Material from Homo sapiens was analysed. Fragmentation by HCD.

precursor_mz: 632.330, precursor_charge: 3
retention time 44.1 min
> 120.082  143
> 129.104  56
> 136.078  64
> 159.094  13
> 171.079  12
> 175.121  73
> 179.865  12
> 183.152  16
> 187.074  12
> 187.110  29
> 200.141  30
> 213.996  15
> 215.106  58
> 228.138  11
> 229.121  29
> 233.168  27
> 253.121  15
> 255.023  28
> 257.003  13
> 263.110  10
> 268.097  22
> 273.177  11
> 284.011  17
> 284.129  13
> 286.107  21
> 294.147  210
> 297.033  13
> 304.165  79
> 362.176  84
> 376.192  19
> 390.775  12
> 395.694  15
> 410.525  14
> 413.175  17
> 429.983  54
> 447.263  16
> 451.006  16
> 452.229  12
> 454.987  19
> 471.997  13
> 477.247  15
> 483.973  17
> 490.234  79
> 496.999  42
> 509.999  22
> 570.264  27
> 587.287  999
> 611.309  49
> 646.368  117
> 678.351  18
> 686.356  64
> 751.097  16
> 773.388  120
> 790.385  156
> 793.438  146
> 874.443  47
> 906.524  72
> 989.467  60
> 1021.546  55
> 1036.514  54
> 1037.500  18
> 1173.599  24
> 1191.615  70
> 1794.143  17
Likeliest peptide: KVMSSLFLDTSVPGEER
Match probability: 99%
Other possibilities: nothing close
Molecular formula: C82H135N21O28S
Calculated mass: 1893.9506 Da
Matched intensity: 68%
Bond coverage: 10 of 16
Source protein: Polycystin-2-like protein 2 (PKD2L2, Q9NZM6)
Taxon: Homo sapiens
Order taken from the database: K1-L6, G14-E15
Peak assignments: Imm-F 120.082; y1+ 175.121; int. GE 187.074; int. SV 187.110; int. LD 229.121; int. PGE 284.129; y5++ 294.147; y2+ 304.165; int. FLD 376.192; int. PGEE 413.175; y4+ 490.234; y5-NH3+ 570.264; y5+ 587.287; b6+ 646.368; y6+ 686.356; y7+ 773.388; b7+ 793.438; y8+ 874.443; b8+ 906.524; y9+ 989.467; b9+ 1021.546; b11-H2O+ 1191.615